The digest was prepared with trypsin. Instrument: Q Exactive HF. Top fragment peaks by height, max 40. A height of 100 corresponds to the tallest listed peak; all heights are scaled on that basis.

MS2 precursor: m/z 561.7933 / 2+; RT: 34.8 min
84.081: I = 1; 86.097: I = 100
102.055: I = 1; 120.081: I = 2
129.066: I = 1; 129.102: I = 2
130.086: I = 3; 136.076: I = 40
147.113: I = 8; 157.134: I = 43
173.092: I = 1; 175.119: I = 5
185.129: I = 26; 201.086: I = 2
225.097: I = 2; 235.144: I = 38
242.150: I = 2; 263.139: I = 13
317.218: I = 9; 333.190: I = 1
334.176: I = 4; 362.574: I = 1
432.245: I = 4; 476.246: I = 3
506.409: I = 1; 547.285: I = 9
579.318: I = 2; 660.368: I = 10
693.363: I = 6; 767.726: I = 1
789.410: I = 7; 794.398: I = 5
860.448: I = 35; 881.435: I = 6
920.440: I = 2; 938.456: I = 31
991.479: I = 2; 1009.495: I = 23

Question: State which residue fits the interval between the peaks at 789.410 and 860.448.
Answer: The match is alanine (A): gap 71.038, residue mass 71.037.

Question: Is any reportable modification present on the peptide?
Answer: None to report.

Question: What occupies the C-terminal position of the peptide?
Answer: Arginine, R.

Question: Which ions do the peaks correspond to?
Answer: 175.119 y1, 476.246 y4, 547.285 y5, 660.368 y6, 789.410 y7, 860.448 y8, 263.139 b2, 334.176 b3, 235.144 a2, 157.134 LA-CO internal, 173.092 AT internal, 185.129 LA internal, 201.086 AE internal, 86.097 immonium L/I, 102.055 immonium E, 136.076 immonium Y

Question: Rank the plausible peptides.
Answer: YVAELAEATR, high

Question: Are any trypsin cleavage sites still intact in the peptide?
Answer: None.

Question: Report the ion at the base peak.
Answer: m/z 86.097 = immonium L/I; the immonium ion of leucine or isoleucine.

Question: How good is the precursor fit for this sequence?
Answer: The calculated m/z equals 561.7931; accordingly, the error equals +0.3 ppm.